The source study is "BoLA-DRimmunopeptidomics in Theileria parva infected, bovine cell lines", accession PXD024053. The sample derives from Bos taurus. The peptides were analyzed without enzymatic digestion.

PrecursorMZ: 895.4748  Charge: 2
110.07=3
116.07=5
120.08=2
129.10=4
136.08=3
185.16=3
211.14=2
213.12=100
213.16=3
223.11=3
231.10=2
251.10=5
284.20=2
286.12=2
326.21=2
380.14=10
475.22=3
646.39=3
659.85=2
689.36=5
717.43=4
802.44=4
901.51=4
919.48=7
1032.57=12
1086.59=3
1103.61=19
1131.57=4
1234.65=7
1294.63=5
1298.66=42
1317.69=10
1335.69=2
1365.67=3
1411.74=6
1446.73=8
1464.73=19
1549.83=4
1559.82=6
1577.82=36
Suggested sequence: LVAYKAASDIAMTELPP [very high]
Modified residues: none
Formula: C81H132N18O25S
Precursor error: +1.0 ppm
Explained intensity: 71%
Bonds covered: 12 of 16
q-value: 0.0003
Species: Bos taurus
Order not fixed by the main ion series: L1-V2, Y4-A6, S8-D9
Assignments:
- y(1), 116.07
- imm. Y, 136.08
- a(2), 185.16
- int(LP), 211.14
- y(2), 213.12
- b(2), 213.16
- int(TE), 231.10
- b(3), 284.20
- y(3), 326.21
- int(MTEL), 475.22
- b(6), 646.39
- b(7), 717.43
- b(9), 919.48
- b(10), 1032.57
- b(11), 1103.61
- b(12), 1234.65
- b(13)-H2O, 1317.69
- b(13), 1335.69
- b(14)-H2O, 1446.73
- b(14), 1464.73
- a(15), 1549.83
- b(15)-H2O, 1559.82
- b(15), 1577.82